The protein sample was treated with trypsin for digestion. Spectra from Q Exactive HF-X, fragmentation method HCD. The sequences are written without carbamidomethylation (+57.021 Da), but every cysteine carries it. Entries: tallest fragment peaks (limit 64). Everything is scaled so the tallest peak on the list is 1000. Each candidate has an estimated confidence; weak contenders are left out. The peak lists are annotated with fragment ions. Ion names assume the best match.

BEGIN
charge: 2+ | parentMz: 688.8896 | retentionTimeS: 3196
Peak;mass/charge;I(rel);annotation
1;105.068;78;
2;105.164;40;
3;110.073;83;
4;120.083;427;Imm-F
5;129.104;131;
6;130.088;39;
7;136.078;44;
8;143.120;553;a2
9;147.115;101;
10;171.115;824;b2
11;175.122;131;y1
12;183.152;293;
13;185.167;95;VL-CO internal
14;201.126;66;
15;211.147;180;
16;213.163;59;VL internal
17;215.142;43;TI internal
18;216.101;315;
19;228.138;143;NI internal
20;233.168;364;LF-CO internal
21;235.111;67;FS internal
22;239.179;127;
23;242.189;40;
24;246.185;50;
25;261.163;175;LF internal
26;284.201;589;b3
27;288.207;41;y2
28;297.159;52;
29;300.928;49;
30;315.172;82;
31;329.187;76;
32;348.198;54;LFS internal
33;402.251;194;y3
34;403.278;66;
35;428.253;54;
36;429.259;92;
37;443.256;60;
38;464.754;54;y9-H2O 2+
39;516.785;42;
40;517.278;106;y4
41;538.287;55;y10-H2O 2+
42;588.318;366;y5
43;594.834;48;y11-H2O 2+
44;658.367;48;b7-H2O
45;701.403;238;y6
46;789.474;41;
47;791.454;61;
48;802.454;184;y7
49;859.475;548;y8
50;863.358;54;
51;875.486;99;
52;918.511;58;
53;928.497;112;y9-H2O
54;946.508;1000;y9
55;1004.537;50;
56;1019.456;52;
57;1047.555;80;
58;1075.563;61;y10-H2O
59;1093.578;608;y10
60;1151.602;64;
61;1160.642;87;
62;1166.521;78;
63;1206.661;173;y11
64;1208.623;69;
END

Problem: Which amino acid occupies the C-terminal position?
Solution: It is arginine (R).

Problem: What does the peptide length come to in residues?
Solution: 13 residues in total.

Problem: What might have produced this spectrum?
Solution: AVLFSGTIADNIR
Confidence: 99%

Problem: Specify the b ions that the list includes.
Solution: b2 and b3.